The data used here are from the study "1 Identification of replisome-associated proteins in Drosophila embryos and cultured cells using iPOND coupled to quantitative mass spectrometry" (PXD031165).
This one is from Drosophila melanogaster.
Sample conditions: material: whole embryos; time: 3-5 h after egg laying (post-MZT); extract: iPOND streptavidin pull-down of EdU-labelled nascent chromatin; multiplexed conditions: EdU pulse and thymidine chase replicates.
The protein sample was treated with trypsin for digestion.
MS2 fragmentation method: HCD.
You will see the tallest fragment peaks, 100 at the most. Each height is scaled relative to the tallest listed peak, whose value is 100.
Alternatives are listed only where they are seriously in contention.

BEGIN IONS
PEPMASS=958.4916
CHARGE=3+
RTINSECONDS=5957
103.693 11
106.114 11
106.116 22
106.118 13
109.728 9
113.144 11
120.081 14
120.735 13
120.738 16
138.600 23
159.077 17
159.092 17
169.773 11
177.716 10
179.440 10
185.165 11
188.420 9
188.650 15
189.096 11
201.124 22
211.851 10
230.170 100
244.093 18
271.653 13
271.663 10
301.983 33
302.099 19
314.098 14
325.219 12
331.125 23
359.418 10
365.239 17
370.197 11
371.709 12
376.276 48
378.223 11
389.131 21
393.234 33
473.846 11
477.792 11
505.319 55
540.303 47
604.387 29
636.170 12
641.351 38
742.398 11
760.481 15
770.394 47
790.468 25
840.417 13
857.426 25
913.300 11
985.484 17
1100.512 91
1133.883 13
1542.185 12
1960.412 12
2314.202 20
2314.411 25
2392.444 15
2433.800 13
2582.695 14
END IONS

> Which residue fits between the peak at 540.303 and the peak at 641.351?
The observed gap, 101.048, agrees with the residue mass of threonine (T), 101.048.

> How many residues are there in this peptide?
The peptide has 21 residues.

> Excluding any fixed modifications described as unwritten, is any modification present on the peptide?
Yes; a TMT 6/10/11-plex tag on the N-terminus and a TMT 6/10/11-plex tag on K21.

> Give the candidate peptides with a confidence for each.
(+229.16)-YFTESQDIAASADDVLQWVEK(+229.16), probability 99%

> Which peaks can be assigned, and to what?
F immonium at 120.081, W immonium at 159.092, tag ion at 230.170, ADD internal at 302.099, SQD internal at 331.125, a(1) at 365.239, y(1) at 376.276, SADD internal at 389.131, b(1) at 393.234, y(2) at 505.319, b(2) at 540.303, y(3) at 604.387, b(3) at 641.351, a(4) at 742.398, b(4) at 770.394, y(4) at 790.468, b(5) at 857.426, b(6) at 985.484, b(7) at 1100.512

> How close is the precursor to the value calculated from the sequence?
theoretical_mz=958.4918; error=-0.2 ppm.

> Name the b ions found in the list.
b1, b2, b3, b4, b5, b6 and b7.

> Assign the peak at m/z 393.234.
The peak at m/z 393.234 is assigned to b(1), which represents the first residue (Y), charge 1+.

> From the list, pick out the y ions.
y1, y2, y3 and y4.